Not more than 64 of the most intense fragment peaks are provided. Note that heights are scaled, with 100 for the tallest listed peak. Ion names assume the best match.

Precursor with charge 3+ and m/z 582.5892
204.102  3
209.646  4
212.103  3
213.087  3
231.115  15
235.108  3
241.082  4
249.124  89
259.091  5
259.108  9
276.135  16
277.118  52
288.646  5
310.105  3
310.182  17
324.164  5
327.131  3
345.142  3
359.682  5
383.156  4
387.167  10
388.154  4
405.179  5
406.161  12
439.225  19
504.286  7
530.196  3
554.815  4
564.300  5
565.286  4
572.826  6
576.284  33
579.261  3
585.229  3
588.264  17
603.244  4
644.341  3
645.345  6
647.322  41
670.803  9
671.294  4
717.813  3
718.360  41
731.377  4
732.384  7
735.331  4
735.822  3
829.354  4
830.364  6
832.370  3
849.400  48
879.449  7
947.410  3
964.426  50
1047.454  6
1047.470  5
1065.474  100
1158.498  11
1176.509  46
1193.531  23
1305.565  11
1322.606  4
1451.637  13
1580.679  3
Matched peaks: 1065.474 (y9), 249.124 (a2), 277.118 (b2), 964.426 (y8), 849.400 (y7), 1176.509 (y10-NH3), 718.360 (y6), 647.322 (y5), 576.284 (y4), 1193.531 (y10), 439.225 (y3), 310.182 (y2), 588.264 (y10-H2O^2), 276.135 (internal FQ), 1451.637 (y12-H2O), 406.161 (b3), 387.167 (internal EFQ-H2O), 670.803 (y11^2), 259.108 (b2-H2O), 1047.454 (y9-H2O), 288.646 (y4^2), 324.164 (y5^2), 359.682 (y6^2), 259.091 (internal EE), 405.179 (internal EFQ), 735.331 (y12^2), 388.154 (b3-H2O), 241.082 (internal EE-H2O), 1580.679 (y13-H2O), 327.131 (internal QTD-H2O), 345.142 (internal QTD), 832.370 (y7-NH3), 947.410 (y8-NH3)
Peptide candidates: {"FEEFQTDMAAHEER[+6.0201]": "high"}
Chemical formula: C68[13C]6H106N20O27S | Precursor mass error: -0.0 ppm | Matched intensity: 82% | Bond coverage: 11 of 13 | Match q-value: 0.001 | Source protein: Spectrin alpha chain, non-erythrocytic 1 (SPTAN1, Q13813) | Location: 191-204 | Organism: Homo sapiens

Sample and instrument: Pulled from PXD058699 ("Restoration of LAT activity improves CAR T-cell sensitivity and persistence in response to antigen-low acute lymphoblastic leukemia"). Sample: Homo sapiens. Enzyme used for proteolysis: trypsin. Run on Q Exactive HF-X. Charge deconvolution was applied to those fragments whose charge was readable.